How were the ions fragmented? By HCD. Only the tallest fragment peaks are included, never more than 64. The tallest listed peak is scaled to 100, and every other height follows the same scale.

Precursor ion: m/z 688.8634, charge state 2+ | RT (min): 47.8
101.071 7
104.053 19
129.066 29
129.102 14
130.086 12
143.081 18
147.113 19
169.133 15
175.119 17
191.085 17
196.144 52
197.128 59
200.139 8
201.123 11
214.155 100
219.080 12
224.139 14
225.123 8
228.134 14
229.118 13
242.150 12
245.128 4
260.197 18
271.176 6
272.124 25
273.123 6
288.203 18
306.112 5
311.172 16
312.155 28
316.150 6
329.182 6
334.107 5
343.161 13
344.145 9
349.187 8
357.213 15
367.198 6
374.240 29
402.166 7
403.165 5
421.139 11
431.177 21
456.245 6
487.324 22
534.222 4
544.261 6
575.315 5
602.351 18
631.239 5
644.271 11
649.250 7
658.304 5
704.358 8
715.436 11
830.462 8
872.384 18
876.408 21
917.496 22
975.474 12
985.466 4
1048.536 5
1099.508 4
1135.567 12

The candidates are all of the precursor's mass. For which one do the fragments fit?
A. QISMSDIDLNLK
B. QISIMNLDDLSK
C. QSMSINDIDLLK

Option A. Counting the matched b and y ions gives 12 for A, 5 for B and 3 for C.

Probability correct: 99%
Assignments: 101.071: a1, 104.053: M immonium, 129.102: y1-H2O, 130.086: y1-NH3, 147.113: y1, 191.085: internal SM-CO, 200.139: internal LN-CO, 201.123: internal IS, 214.155: a2, 219.080: internal SM, 224.139: b2-H2O, 225.123: b2-NH3, 228.134: internal LN, 229.118: internal DI, 242.150: b2, 260.197: y2, 306.112: internal SMS, 311.172: b3-H2O, 312.155: b3-NH3, 316.150: internal SDI, 329.182: b3, 334.107: internal MSD, 343.161: internal DLN, 344.145: internal DID, 357.213: y3-NH3, 374.240: y3, 421.139: internal SMSD, 431.177: internal SDID, 456.245: internal IDLN, 487.324: y4, 602.351: y5, 644.271: b6-H2O, 715.436: y6, 830.462: y7, 872.384: b8-H2O, 917.496: y8, 985.466: b9-H2O, 1048.536: y9, 1099.508: b10-H2O, 1135.567: y10